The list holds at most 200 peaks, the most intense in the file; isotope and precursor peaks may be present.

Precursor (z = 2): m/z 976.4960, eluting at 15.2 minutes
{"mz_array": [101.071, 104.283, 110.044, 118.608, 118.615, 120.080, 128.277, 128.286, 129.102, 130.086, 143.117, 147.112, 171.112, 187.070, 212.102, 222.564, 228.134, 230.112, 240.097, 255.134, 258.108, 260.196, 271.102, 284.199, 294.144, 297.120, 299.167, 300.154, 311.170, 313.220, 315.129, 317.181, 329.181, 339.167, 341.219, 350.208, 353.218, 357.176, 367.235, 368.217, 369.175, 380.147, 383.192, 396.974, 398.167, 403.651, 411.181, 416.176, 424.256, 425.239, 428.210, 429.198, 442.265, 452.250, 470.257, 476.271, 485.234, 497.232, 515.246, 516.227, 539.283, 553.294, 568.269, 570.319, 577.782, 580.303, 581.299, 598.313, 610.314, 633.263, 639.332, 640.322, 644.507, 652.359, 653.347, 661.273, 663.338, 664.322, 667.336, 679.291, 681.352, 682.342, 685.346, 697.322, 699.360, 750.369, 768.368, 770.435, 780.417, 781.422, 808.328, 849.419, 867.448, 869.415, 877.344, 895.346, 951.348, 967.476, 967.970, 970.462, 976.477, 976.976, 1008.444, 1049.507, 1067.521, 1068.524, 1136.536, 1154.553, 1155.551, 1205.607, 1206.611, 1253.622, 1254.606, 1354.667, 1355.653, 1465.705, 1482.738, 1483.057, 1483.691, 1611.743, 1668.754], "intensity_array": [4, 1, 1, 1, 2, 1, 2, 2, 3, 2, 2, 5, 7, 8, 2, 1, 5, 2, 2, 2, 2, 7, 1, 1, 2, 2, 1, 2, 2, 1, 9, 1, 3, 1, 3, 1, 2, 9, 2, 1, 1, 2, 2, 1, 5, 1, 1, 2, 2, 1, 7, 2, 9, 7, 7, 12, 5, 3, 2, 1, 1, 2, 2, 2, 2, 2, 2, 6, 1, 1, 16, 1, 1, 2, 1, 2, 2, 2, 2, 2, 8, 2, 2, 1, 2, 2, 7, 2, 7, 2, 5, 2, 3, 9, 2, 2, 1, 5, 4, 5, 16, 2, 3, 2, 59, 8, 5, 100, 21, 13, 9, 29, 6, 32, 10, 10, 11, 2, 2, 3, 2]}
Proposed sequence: LGLGEQTVSPTTEYSELK
Confidence in the match: 99%
Modifications: none
Molecular formula: C85H138N20O32
Theoretical neutral mass: 1950.9786 Da
Share of listed intensity explained: 76%
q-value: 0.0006
Protein match: WD40 repeat-containing protein (DDB_G0293070, Q54CB5)
Position in protein: 1064-1081
Organism: Dictyostelium discoideum
Precursor neutral mass: 1950.977 Da
Order taken from the database: L1-G2, S15-E16
Explained peaks: y1 at 147.112 | y2 at 260.196 | y4 at 476.271 | y5 at 639.332 | y6 at 768.368 | y7 at 869.415 | y8 at 970.462 | y9 at 1067.521 | y10 at 1154.553 | y10++ at 577.782 | y11 at 1253.622 | y12 at 1354.667 | y13 at 1482.738 | y14 at 1611.743 | b2 at 171.112 | b3 at 284.199 | b4 at 341.219 | b5 at 470.257 | b6 at 598.313 | b7 at 699.360 | y1-H2O at 129.102 | y1-NH3 at 130.086 | y6-H2O at 750.369 | y9-H2O at 1049.507 | y10-H2O at 1136.536 | y13-NH3 at 1465.705 | b5-H2O at 452.250 | b6-H2O at 580.303 | b6-NH3 at 581.299 | b7-H2O at 681.352 | b7-NH3 at 682.342 | b8-H2O at 780.417 | b9-H2O at 867.448 | a2 at 143.117 | a4 at 313.220 | a5 at 442.265 | a6 at 570.319 | precursor-H2O++ at 967.476 | int GE at 187.070 | int QT-H2O at 212.102 | int GLG at 228.134 | int QT at 230.112 | int EQ-H2O at 240.097 | int EQ at 258.108 | int GEQ-H2O at 297.120 | int LGE at 300.154 | int QTV-H2O at 311.170 | int GEQ at 315.129 | int QTV at 329.181 | int GLGE at 357.176 | int EYS at 380.147 | int GEQT at 416.176 | int LGEQ at 428.210 | int PTTE at 429.198 | int PTTEYS at 679.291 | immonium Q at 101.071 | b8-H2O isotope at 781.422 | precursor-H2O++ isotope at 967.970 | y9 isotope at 1068.524 | y10 isotope at 1155.551

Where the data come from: The study's record names Dictyostelium discoideum and Salmonella enterica subsp. enterica serovar Typhimurium str. 14028S. Sample details: fraction: gel slice 1. Digest: trypsin. Acquired on Q Exactive with HCD.